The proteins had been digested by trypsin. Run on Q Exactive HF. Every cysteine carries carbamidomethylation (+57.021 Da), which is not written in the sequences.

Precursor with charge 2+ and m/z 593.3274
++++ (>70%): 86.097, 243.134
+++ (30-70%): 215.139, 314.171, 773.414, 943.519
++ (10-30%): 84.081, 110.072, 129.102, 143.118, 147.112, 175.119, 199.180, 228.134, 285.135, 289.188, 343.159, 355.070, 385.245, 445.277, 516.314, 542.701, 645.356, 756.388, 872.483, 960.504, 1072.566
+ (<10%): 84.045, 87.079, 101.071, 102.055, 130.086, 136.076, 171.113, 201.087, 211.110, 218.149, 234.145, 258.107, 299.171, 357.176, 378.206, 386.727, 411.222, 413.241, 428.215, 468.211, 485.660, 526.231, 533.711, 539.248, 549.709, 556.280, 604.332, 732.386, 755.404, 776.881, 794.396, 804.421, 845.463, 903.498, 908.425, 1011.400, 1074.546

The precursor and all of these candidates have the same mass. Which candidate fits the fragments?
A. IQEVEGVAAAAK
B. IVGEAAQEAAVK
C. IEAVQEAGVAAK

C - IEAVQEAGVAAK.

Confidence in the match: 0.99
Ion assignments:
147.112 y1+
218.149 y2+
289.188 y3+
445.277 y5+
516.314 y6+
645.356 y7+
773.414 y8+
872.483 y9+
943.519 y10+
1072.566 y11+
243.134 b2+
314.171 b3+
413.241 b4+
129.102 y1-H2O+
130.086 y1-NH3+
755.404 y8-H2O+
756.388 y8-NH3+
378.206 y8-H2O++
215.139 a2+
385.245 a4+
143.118 internal AV-CO
171.113 internal AV
201.087 internal EA
228.134 internal VQ
258.107 internal QE
299.171 internal AVQ
357.176 internal VQE
428.215 internal EAVQ
84.045 imm. E-H2O
84.081 imm. K-NH3
86.097 imm. L/I
101.071 imm. Q
102.055 imm. E